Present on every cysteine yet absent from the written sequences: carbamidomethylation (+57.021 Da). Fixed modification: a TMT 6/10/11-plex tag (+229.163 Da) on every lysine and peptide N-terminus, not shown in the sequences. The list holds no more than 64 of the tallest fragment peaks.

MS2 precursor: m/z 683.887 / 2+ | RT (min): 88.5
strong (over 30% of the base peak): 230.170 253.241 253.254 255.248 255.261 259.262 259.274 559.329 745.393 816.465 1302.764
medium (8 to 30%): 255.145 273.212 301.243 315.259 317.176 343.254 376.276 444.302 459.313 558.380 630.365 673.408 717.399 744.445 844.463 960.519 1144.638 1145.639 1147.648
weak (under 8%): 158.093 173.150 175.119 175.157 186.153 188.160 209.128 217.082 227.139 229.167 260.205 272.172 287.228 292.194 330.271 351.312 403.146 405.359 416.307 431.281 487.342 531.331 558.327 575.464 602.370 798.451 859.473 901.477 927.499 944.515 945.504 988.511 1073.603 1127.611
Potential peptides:
#1 LTDADVM(+15.99)K	confident, 99%
Calculated mass: 1365.7579 Da; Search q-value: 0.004; Order not shown by the fragments: none
Fragment assignments: whole tag 230.17, a1 315.26, b1 343.25, y1 376.28, a2 416.31, b2 444.30, y2-CH4SO 459.31, a3 531.33, y3-CH4SO 558.38, b3 559.33, a4 602.37, b4 630.37, y4-CH4SO 673.41, a5 717.40, y5-CH4SO 744.45, b5 745.39, a6 816.47, b6 844.46, y6-CH4SO 859.47, b7-CH4SO 927.50, y7-CH4SO 960.52

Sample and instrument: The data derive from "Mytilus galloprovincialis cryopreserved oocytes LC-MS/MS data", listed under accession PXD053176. The sample was sourced from Mytilus galloprovincialis. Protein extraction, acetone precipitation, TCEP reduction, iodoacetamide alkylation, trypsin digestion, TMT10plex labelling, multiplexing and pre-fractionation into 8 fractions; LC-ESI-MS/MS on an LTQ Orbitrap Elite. Conditions of this sample: material: oocytes; multiplexed conditions: seawater control, DMSO 1.5 M, ethylene glycol 1.5 M, each cryoprotectant with flash freezing or monitored slow freezing; fraction: 4. Proteins were proteolysed with trypsin. Instrument: LTQ Orbitrap Elite.